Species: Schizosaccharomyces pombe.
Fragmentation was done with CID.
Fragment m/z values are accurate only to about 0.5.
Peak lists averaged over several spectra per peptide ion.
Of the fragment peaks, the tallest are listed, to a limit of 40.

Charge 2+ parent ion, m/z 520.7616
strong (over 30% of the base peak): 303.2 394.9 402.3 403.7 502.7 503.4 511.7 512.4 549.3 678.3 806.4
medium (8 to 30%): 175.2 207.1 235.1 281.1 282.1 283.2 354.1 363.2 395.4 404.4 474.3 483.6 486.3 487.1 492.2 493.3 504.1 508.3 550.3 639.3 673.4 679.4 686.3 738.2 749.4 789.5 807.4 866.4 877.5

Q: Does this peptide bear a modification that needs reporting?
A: No, nothing to report.

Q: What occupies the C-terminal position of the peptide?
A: The residue is arginine (R).

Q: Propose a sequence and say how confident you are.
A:
1. YAQEFVQR | 0.99

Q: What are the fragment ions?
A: 175.2 = y1, 207.1 = a2, 235.1 = b2, 303.2 = y2, 363.2 = b3, 402.3 = y3, 403.7 = y6++, 492.2 = b4, 511.7 = p-H2O++, 549.3 = y4, 550.3 = y4 isotope, 639.3 = b5, 678.3 = y5, 679.4 = y5 isotope, 738.2 = b6, 806.4 = y6, 807.4 = y6 isotope, 866.4 = b7, 877.5 = y7